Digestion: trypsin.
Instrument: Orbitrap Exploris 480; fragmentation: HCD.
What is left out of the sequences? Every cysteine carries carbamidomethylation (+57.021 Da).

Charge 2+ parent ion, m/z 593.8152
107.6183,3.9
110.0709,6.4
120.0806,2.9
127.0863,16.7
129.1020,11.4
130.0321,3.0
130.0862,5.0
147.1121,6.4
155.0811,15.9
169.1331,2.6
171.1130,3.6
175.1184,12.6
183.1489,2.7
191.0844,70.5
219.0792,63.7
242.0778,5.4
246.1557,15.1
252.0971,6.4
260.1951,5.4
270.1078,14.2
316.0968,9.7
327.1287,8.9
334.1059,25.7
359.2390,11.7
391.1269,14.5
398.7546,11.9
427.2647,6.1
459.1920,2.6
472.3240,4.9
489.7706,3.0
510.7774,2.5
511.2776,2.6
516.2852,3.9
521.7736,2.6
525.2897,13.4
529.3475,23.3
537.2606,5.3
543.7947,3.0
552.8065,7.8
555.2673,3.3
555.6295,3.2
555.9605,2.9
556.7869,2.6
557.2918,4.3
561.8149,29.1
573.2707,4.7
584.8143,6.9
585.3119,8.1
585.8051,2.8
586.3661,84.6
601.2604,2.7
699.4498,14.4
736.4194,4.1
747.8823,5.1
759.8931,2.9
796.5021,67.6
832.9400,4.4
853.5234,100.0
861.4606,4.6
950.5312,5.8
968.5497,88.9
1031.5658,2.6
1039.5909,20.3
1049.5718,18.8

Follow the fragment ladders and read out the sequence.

For the precursor at m/z 593.8152 in charge state 2+, the neutral mass is 1185.616 Da.

y series (read from the C-terminus; start 19.018, water plus a proton):
y1 175.1184: +156.1006 = R
y2 246.1557: +71.0373 = A
y3 359.2390: +113.0833 = L/I
y4 472.3240: +113.0850 = L/I
y5 529.3475: +57.0235 = G
y6 586.3661: +57.0186 = G
y7 699.4498: +113.0837 = L/I
y8 796.5021: +97.0523 = P
y9 853.5234: +57.0213 = G
y10 968.5497: +115.0263 = D
y11 1039.5909: +71.0412 = A
Taking the last y ion from MH+ leaves 147.03 = M(+15.99)

The b-ion series, read from the N-terminus, with a start of 1.007 (one proton):
b2 219.0792: +218.0719 = perhaps A + M(+15.99), or M + S (order unknown)
b3 334.1059: +115.0267 = D
b4 391.1269: +57.0210 = G
b6 601.2604: +210.1335 = perhaps L/I + P (order unknown)

Match = M(ox)ADGPLGGLLAR, mass (calc.) = 1185.618 Da. Telling L from I takes more than these masses.

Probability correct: 0.99
Peaks accounted for:
- 155.0811: b2-CH4SO
- 171.1130: int. LG
- 175.1184: y1
- 191.0844: a2
- 219.0792: b2
- 246.1557: y2
- 270.1078: b3-CH4SO
- 316.0968: b3-H2O
- 327.1287: b4-CH4SO
- 334.1059: b3
- 359.2390: y3
- 391.1269: b4
- 398.7546: y8++
- 427.2647: y9++
- 472.3240: y4
- 529.3475: y5
- 561.8149: precursor-CH4SO++
- 573.2707: a6
- 584.8143: precursor-H2O++
- 585.3119: precursor-H2O++ iso1
- 586.3661: y6
- 601.2604: b6
- 699.4498: y7
- 796.5021: y8
- 853.5234: y9
- 950.5312: y10-H2O
- 968.5497: y10
- 1039.5909: y11